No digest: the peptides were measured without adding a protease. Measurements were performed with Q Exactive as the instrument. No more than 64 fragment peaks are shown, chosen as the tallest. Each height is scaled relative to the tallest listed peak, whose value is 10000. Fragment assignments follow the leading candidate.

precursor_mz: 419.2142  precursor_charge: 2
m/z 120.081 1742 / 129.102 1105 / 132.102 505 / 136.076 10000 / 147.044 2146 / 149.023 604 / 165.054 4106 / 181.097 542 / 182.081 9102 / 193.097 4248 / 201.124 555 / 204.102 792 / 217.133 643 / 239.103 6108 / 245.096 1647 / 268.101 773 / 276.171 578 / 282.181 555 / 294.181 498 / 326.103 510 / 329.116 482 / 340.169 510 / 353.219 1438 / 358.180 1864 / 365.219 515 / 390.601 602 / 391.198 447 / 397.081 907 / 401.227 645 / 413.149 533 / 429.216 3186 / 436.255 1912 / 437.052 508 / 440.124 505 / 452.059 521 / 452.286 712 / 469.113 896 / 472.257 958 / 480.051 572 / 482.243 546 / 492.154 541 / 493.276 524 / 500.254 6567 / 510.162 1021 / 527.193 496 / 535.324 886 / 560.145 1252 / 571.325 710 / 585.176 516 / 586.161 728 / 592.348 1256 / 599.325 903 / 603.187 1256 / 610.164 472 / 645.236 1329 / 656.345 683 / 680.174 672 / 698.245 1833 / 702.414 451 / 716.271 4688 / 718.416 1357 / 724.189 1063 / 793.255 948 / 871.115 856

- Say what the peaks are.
  y1 +Y = 182.081 | y2 +G = 239.103 | b2 +M[+15.9949]P = 245.096 | b3 +L = 358.180 | b4 +A = 429.216 | b5 +A = 500.254 | b6 +V = 599.325 | b7 +G = 656.345 | y4-H2O = 391.198 | b2-CH4SO = 181.097 | b3-CH4SO = 294.181 | b3-H2O = 340.169 | b4-CH4SO = 365.219 | b5-CH4SO = 436.255 | b5-H2O = 482.243 | b6-CH4SO = 535.324 | b7-CH4SO = 592.348 | a5 = 472.257 | a6 = 571.325 | internal PLA = 282.181 | internal PLAA = 353.219 | internal PLAAV = 452.286 | immonium Y = 136.076

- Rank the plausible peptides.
  M[+15.9949]PLAAVGY [very high, 99%]

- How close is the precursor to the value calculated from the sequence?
  By calculation the m/z is 419.2124, which means an error of +4.3 ppm.

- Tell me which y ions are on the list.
  y1 and y2.

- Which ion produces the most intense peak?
  It is immonium Y at m/z 136.076: the immonium ion of tyrosine.

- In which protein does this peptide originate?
  Angio-associated migratory cell protein (AAMP, Q13685), residues 329 to 336.